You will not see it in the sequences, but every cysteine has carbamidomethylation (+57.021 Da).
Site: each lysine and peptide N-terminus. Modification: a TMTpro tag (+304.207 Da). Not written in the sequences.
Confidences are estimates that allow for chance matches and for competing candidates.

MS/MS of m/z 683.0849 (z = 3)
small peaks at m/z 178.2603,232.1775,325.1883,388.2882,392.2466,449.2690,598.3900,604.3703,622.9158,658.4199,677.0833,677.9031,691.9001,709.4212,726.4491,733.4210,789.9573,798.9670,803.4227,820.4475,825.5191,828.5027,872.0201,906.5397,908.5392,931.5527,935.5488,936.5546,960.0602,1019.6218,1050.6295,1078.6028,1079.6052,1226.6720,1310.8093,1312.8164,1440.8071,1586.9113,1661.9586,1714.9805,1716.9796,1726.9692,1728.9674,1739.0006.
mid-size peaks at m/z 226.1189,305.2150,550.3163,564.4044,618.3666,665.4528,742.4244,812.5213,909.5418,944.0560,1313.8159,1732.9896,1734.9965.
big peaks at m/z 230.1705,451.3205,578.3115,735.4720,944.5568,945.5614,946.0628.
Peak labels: 451.3205 (y1 +K), 564.4044 (y2 +L), 665.4528 (y3 +T), 812.5213 (y4 +F), 622.9158 (y5++ +K), 735.4720 (y7++ +PQ), 828.5027 (y9++ +GE), 392.2466 (b1 +S), 449.2690 (b2 +G), 578.3115 (b3 +E), 803.4227 (b5 +PQ), 618.3666 (b6++ +K), 691.9001 (b7++ +F), 742.4244 (b8++ +T), 798.9670 (b9++ +L), 733.4210 (b8-H2O++), 789.9573 (b9-H2O++), 550.3163 (a3), 677.0833 (precursor-H2O+++), 658.4199 (int. PQK), 906.5397 (int. PQKFT), 1019.6218 (int. PQKFTL), 305.2150 (whole tag)
Sequence: SGEPQKFTLK
Match confidence: confident
Could also be: none close
Formula: C75[13C]21H158N16[15N]6O25
Theoretical neutral mass: 2046.2295 Da
Mass error: +1.6 ppm
Explained intensity: 36%
Bond coverage: 8 of 9
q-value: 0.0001
Precursor neutral mass: 2046.233 Da
Order not fixed by the main ion series: P4-Q5

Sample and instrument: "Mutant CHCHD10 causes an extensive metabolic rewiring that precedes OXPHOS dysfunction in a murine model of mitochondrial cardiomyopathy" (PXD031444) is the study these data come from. The analysed material came from Mus musculus. Proteins were digested with trypsin. The fragmentation method was HCD, and the measurements were made on Orbitrap Fusion Lumos.